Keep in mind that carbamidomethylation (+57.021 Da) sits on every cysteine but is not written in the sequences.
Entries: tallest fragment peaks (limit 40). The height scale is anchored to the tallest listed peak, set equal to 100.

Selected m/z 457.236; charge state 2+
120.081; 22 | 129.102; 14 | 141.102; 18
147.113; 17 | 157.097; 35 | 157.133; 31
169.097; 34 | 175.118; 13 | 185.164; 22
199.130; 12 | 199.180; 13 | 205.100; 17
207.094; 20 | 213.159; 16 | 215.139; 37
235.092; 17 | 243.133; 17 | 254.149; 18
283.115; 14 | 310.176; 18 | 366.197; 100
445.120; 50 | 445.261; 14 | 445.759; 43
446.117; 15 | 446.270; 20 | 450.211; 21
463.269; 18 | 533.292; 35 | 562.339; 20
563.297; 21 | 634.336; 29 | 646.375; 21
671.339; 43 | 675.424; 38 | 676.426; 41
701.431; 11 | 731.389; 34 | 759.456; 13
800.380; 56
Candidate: IEDVFYK
Assignment confidence: 95%
Competing matches: none
Modifications: none | Molecular formula: C44H64N8O13 | Theoretical neutral mass: 912.4593 Da | Bonds covered: 4 of 6 | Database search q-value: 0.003 | Precursor neutral mass: 912.457 Da | Peptide ends: one end was not made by the enzyme | Stretches of unproven order: D3-F5
Annotation: y1 (147.113), y2 (310.176), y5 (671.339), y6 (800.380), b2 (243.133), y1-H2O (129.102), a2 (215.139), imm(F) (120.081)

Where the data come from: Sample origin: Rattus norvegicus. Recorded for this sample: strain: Sprague-Dawley; material: primary hippocampal neurons; extract: streptavidin pull-down of biotinylated proteins. For digestion, trypsin was used. Peptides were fragmented with HCD.